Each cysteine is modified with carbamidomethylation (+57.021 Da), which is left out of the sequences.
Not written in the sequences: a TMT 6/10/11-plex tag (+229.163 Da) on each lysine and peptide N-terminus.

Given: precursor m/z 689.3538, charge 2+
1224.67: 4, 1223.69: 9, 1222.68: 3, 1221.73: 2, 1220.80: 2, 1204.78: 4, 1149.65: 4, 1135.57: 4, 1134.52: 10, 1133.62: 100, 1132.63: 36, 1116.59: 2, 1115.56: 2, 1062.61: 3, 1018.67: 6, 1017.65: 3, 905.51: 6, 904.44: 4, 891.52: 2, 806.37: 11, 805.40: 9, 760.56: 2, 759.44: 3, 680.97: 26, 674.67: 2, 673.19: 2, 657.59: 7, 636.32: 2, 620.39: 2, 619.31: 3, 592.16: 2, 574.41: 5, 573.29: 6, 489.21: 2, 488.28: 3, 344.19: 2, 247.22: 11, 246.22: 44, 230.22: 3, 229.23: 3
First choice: SGNMGEVIDAR (almost certain)
Backbone bonds with an ion: 6 of 10; Protein: U3 small nucleolar RNA-associated protein 13 (PAPYR_5919, A0ABQ8UGI1); Position in protein: 381-391; Precursor neutral mass: 1376.693 Da; Residues the ladder does not order: S1-N3, G5-E6, A10-R11
Explained peaks: y2-NH3 229.23, y2 246.22, y3-NH3 344.19, b3 488.28, y5 573.29, b4 619.31, y7 759.44, b6 805.40, b7 904.44, b8 1017.65, b9-NH3 1115.56, b9 1132.63

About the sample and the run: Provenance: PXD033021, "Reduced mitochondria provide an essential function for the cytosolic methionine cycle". The origin of the sample is Paratrimastix pyriformis. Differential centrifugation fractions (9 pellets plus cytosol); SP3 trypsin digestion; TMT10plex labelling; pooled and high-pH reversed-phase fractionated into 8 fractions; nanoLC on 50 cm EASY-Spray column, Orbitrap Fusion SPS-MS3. Conditions of this sample: material: cells; tmt channels: differential centrifugation subcellular fractions (LOPIT). Proteins were subjected to digestion with trypsin. The peptide ions were fragmented by CID; the mass spectrometer was Orbitrap Fusion. The fragment scans are low resolution (about ±0.5 m/z).